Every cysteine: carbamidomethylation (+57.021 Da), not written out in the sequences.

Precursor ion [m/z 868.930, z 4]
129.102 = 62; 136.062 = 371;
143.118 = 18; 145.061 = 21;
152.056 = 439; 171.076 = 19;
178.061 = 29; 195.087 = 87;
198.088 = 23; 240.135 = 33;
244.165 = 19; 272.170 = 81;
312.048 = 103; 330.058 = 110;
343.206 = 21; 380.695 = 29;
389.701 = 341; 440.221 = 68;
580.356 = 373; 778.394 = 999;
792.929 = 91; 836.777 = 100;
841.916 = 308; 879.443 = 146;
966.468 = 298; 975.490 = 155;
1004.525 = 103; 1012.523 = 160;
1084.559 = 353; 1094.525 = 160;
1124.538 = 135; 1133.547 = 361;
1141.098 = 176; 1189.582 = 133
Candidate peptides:
  LLRQS(ph)PPLPGREEEPGLGDSGIQSTPGSGHAPR - very likely
Mods: phosphorylation on S5
Formula: C144H235N46O52P
Theoretical neutral mass: 3471.6896 Da
Cleavages seen: 9 of 32
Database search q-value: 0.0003
Source protein: Palmitoyltransferase ZDHHC5 (ZDHHC5, Q9C0B5)
Residues: 550-582
Organism: Homo sapiens
Measured neutral mass: 3471.691 Da
Peak assignments: 272.170: y2, 343.206: y3, 778.394: y8, 389.701: y8^2+, 879.443: y9, 440.221: y9^2+, 966.468: y10, 1094.525: y11, 841.916: b14^2+, 975.490: b17^2+, 1133.547: b21^2+, 380.695: y8-H2O^2+, 1189.582: y12-H2O, 580.356: b5-H3PO4, 792.929: b14-H3PO4^2+, 1012.523: b19-H3PO4^2+, 1084.559: b21-H3PO4^2+, 1124.538: b21-H2O^2+, 1141.098: b22-H3PO4^2+, 145.061: int(SG), 195.087: int(GH)

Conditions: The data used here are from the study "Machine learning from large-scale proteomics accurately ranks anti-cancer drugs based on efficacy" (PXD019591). Organism: Homo sapiens. The sample: material: cancer cell line. The sample was digested using trypsin. MS/MS acquired on Q Exactive Plus.